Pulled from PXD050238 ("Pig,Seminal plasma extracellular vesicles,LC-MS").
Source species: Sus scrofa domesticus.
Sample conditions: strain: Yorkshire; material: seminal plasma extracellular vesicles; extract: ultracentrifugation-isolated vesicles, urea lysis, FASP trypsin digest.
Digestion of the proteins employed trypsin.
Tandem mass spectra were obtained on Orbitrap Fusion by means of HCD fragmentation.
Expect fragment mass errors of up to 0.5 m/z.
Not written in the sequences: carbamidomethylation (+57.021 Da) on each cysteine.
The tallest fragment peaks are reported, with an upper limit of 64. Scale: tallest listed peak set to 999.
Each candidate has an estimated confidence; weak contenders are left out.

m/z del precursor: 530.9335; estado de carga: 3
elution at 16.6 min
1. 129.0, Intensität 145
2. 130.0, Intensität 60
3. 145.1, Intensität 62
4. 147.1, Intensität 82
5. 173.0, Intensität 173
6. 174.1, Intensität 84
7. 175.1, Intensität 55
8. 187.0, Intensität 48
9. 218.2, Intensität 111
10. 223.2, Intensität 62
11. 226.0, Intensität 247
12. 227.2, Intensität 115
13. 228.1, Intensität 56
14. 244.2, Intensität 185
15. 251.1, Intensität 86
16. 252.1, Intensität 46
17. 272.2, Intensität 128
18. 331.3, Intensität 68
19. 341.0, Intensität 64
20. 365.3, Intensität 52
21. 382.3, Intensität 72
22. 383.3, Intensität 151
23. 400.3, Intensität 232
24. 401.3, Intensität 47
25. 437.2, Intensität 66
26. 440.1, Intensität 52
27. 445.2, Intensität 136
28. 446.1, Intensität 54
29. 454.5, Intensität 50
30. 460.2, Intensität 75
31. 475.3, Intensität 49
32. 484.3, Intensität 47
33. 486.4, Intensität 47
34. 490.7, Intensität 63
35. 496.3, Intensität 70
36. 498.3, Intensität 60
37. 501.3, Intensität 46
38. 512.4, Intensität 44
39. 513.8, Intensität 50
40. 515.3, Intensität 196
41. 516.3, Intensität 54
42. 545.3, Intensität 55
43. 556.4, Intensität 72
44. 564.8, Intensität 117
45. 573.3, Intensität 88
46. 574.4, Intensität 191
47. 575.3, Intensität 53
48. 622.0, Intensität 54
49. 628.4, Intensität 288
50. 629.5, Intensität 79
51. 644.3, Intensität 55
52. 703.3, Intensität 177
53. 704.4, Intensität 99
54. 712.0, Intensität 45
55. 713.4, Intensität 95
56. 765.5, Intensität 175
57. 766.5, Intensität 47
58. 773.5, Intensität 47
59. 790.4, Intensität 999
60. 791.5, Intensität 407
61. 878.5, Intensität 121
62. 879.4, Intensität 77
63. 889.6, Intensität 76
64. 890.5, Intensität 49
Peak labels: 272.2 (y2 +PR) | 400.3 (y3 +Q) | 515.3 (y4 +D) | 628.4 (y5 +I) | 765.5 (y6 +H) | 878.5 (y7 +I) | 496.3 (y8++ +I) | 564.8 (y9++ +H) | 622.0 (y10++ +N) | 713.4 (b6) | 382.3 (y3-H2O) | 498.3 (y4-NH3) | 445.2 (b4-H2O) | 383.3 (y6++ or y3-NH3) | 401.3 (y3 isotope) | 516.3 (y4 isotope) | 629.5 (y5 isotope) | 766.5 (y6 isotope) | 879.4 (y7 isotope)
Best candidate: NSM(+15.99)NHIIHIDQPR
Estimated probability: 99%
Also possible: none close
Modified residues: oxidation on M3 | Theoretical neutral mass: 1589.7733 Da | Precursor error: +3.4 ppm | Share of listed intensity explained: 31% | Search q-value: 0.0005 | Observed mass: 1589.779 Da | Residues whose order the peaks leave open: N1-M3, P12-R13